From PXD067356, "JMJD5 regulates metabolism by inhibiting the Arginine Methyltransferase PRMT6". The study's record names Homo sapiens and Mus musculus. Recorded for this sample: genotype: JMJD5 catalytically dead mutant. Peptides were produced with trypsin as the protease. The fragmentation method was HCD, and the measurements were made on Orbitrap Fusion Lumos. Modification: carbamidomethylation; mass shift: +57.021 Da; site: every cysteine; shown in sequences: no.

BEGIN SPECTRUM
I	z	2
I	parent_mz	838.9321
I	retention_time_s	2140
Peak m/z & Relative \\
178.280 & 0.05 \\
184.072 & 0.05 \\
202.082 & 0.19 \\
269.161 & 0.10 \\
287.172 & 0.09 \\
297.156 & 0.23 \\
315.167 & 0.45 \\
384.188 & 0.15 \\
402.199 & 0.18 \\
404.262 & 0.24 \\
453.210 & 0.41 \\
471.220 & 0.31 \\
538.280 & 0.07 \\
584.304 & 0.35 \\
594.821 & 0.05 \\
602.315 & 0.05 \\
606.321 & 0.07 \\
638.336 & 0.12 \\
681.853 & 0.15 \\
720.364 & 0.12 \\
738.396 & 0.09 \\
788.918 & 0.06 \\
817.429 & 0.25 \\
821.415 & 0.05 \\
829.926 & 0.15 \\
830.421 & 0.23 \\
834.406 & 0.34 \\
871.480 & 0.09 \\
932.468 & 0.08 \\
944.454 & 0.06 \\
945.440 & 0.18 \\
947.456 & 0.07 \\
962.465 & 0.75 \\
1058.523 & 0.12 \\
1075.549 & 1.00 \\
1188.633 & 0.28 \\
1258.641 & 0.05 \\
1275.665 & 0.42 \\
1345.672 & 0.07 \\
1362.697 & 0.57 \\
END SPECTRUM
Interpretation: (carb)-GTLSSIIQNNSDTRK
Conf.: good
Not ruled out: none close
PTMs: carbamylation on the N-terminus
Elemental formula: C67H117N23O27
Monoisotopic mass: 1675.8489 Da
Precursor mass error: +0.4 ppm
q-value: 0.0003
Protein match: Centrosomal protein of 192 kDa (CEP192, Q8TEP8)
Location: 1102-1116
Organism: Homo sapiens
Neutral mass: 1675.850 Da
Residues whose order the peaks leave open: S11-D12, T13-K15
Peak annotations:
184.072 → b2-H2O
202.082 → b2
287.172 → a3
297.156 → b3-H2O
315.167 → b3
384.188 → b4-H2O
402.199 → b4
404.262 → y3
471.220 → b5-H2O
538.280 → y9++
584.304 → b6-H2O
594.821 → y10++
602.315 → b6
606.321 → y5
638.336 → y11++
681.853 → y12++
720.364 → y6
738.396 → y13++
788.918 → y14++
829.926 → precursor-H2O++
830.421 → precursor-NH3++
834.406 → y7
944.454 → y8-H2O
945.440 → y8-NH3
962.465 → y8
1058.523 → y9-NH3
1075.549 → y9
1188.633 → y10
1258.641 → y11-NH3
1275.665 → y11
1345.672 → y12-NH3
1362.697 → y12